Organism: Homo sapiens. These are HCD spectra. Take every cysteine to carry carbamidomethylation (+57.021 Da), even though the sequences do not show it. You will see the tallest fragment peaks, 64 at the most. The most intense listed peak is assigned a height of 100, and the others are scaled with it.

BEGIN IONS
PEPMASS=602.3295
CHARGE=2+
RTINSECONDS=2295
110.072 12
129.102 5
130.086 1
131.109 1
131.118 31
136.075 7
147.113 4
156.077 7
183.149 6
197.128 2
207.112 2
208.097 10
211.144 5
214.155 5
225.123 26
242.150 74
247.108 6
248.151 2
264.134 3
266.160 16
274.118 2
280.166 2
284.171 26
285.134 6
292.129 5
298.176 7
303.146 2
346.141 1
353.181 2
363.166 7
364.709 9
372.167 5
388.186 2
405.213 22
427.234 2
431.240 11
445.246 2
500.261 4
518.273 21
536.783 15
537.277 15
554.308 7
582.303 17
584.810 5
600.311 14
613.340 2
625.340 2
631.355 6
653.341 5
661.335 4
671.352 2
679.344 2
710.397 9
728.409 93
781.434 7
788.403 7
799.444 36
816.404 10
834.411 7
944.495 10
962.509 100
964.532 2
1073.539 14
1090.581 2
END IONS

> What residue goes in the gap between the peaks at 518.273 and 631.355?
gap=113.082; residue=leucine or isoleucine (L/I); residue mass=113.084

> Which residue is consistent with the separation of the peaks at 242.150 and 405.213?
The gap comes to 163.063. The residue that fits is tyrosine (Y), residue mass 163.063.

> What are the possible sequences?
IQYAPLSFHK [99%]

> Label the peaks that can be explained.
110.07  immonium H
129.10  y1-H2O
130.09  y1-NH3
136.08  immonium Y
147.11  y1
183.15  int PL-CO
211.14  int PL
214.16  a2
225.12  b2-NH3
242.15  b2
264.13  int QY-CO
266.16  y2-H2O
280.17  int PLS-H2O
284.17  y2
285.13  int FH
292.13  int QY
298.18  int PLS
363.17  int QYA
364.71  y6^2
372.17  int SFH
388.19  b3-NH3
405.21  b3
431.24  y3
445.25  int YAPL
500.26  y4-H2O
518.27  y4
536.78  y9-H2O^2
537.28  y9-NH3^2
582.30  int PLSFH
613.34  y5-H2O
631.36  y5
710.40  y6-H2O
728.41  y6
781.43  y7-H2O
799.44  y7
944.50  y8-H2O
962.51  y8
1073.54  y9-NH3

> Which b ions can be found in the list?
b2 and b3.

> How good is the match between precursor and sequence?
m/z calculated: 602.3297. Resulting error: -0.3 ppm.